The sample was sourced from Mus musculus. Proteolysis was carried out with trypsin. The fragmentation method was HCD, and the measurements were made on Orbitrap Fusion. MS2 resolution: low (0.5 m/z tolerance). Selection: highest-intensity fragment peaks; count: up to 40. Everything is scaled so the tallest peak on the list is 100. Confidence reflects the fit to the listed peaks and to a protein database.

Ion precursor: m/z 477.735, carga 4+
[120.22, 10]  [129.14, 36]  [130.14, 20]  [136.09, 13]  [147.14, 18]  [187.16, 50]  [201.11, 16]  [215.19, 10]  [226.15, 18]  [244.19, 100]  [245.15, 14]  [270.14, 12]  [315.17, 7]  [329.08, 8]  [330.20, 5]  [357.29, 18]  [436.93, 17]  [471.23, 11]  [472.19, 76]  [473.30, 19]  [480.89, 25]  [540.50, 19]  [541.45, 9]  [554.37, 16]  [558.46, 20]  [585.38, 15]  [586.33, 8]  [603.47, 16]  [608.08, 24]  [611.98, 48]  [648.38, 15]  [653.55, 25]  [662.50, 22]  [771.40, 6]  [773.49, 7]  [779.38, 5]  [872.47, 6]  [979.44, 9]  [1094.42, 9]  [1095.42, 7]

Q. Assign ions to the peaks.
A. {"147.14": "y1", "357.29": "y3", "472.19": "y4", "585.38": "y5", "315.17": "b3", "480.89": "b8^2", "554.37": "b9^2", "611.98": "b10^2", "662.50": "b11^2", "129.14": "y1-H2O", "653.55": "b11-H2O^2", "872.47": "b15-H2O^2", "226.15": "b2-H2O or y2-H2O", "244.19": "y2 or b2", "120.22": "imm F", "473.30": "y4 iso1"}

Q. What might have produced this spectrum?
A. KDAEMDRNFDTLDLPK
Certainty: 0.99

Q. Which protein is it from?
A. Splicing regulator ARVCF (Arvcf, P98203), residues 633 to 648.